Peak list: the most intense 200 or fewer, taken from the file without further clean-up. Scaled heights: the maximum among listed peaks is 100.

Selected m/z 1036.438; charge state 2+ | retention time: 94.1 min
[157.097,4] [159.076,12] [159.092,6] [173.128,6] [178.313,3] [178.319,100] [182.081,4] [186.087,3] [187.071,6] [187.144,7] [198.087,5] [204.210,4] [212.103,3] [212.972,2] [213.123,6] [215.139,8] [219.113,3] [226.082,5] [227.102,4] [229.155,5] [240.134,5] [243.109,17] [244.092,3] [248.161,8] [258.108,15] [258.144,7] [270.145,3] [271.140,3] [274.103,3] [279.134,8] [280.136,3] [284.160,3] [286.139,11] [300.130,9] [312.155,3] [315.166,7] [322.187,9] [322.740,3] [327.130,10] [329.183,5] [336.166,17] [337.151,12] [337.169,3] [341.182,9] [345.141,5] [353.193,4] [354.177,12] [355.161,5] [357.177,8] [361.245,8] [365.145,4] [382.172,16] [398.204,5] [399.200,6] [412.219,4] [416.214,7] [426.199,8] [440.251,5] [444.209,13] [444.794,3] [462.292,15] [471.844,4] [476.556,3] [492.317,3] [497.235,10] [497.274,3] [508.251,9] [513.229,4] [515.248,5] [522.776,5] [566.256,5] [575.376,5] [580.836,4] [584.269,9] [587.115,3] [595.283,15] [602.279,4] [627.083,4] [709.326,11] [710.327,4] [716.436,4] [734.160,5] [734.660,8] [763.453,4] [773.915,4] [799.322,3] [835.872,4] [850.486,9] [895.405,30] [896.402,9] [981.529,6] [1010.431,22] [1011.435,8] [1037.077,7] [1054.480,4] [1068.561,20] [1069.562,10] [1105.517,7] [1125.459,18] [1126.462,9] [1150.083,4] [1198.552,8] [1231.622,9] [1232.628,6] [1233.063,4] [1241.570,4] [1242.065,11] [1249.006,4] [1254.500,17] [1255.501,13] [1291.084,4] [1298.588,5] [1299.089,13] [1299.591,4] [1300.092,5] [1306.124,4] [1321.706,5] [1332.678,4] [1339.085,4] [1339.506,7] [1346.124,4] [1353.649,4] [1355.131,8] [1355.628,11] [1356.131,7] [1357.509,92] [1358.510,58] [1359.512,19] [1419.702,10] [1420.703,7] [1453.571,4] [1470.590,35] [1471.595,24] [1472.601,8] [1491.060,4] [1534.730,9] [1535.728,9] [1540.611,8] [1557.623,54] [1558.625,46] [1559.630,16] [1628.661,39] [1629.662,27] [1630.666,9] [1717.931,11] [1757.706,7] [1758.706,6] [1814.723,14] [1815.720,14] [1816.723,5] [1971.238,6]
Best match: SAVGEASICEDDWNSGERF 0.99
PTMs: none | Monoisotopic mass: 2070.8589 Da | Matched intensity: 54% | Bonds covered: 15 of 18 | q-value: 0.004 | Protein match: Immunoglobulin heavy constant mu (IGHM, P01871) | Species: Homo sapiens | Neutral mass: 2070.861 Da | Order not shown by the fragments: S1-A2, G16-E17, R18-F19
Peak assignments: 157.097 [internal-VG], 159.076 [b2], 159.092 [imm W], 187.071 [internal-GE], 240.134 [b3-H2O], 258.108 [internal-GEA], 258.144 [b3], 274.103 [internal-SGE], 286.139 [internal-VGE], 315.166 [b4], 322.187 [y2], 345.141 [internal-GEAS], 357.177 [internal-AVGE], 416.214 [a5], 426.199 [b5-H2O], 444.209 [b5], 497.235 [b6-H2O], 508.251 [y4], 515.248 [b6], 584.269 [b7-H2O], 595.283 [y5], 602.279 [b7], 709.326 [y6], 710.327 [y6 isotope], 895.405 [y7], 896.402 [y7 isotope], 1010.431 [y8], 1011.435 [y8 isotope], 1125.459 [y9], 1126.462 [y9 isotope], 1254.500 [y10], 1255.501 [y10 isotope], 1339.506 [y11-H2O], 1357.509 [y11], 1358.510 [y11 isotope], 1359.512 [y11 2nd isotope], 1453.571 [y12-NH3], 1470.590 [y12], 1471.595 [y12 isotope], 1472.601 [y12 2nd isotope], 1540.611 [y13-NH3], 1557.623 [y13], 1558.625 [y13 isotope], 1559.630 [y13 2nd isotope], 1628.661 [y14], 1629.662 [y14 isotope], 1630.666 [y14 2nd isotope], 1757.706 [y15], 1758.706 [y15 isotope], 1814.723 [y16], 1815.720 [y16 isotope], 1816.723 [y16 2nd isotope]

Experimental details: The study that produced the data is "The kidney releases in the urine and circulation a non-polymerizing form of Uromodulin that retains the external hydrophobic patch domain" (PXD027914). The biological source of the sample is Homo sapiens. Immunoprecipitation with anti-THP+EHP antibody; urea denaturation, TCEP reduction, chloroacetamide alkylation, PNGase F deglycosylation, trypsin/LysC or chymotrypsin digestion, C18 cleanup; Orbitrap Fusion Lumos (CID or EThcD) or Exploris 480 with FAIMS. Conditions of this sample: method: Orbitrap Fusion Lumos, chymotrypsin digest, EThcD. enzyme=chymotrypsin. The data were collected using HCD fragmentation.